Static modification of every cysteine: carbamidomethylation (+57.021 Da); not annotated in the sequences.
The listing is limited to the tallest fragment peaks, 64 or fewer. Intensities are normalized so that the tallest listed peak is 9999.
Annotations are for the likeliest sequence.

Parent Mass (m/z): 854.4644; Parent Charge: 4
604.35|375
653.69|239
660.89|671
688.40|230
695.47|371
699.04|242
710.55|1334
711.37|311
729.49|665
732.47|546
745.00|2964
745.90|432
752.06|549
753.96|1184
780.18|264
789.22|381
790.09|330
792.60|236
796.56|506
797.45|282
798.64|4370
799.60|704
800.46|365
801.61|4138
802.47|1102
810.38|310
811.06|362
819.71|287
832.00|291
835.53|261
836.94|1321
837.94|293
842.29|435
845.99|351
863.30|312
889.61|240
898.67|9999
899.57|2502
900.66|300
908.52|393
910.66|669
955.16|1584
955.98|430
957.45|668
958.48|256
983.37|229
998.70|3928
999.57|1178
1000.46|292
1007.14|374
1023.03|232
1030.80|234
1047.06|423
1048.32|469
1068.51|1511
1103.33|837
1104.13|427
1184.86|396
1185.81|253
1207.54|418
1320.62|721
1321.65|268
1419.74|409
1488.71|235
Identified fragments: y7 at 688.40, y10 at 957.45, y16++ at 798.64, y18++ at 898.67, y19++ at 955.16, y20++ at 998.70, y21++ at 1048.32, y32+++ at 1068.51, b12 at 1207.54, b13 at 1320.62, b14 at 1419.74, b14++ at 710.55, b15++ at 753.96, b17++ at 845.99, b18++ at 910.66, b15-H2O++ at 745.00, b16-H2O++ at 801.61, b17-H2O++ at 836.94, y10 isotope at 958.48, b13 isotope at 1321.65
Assignment: IVLAASGVDHDELVSIAEPLLSDIPTATGTGKPK 90%
Modifications: none; Calculated mass: 3413.8294 Da; Bonds covered: 10 of 33; Neutral mass: 3413.828 Da

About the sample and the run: The digesting enzyme was trypsin. Precursors were fragmented using CID. Fragment masses are of low resolution, good to about 0.5 m/z.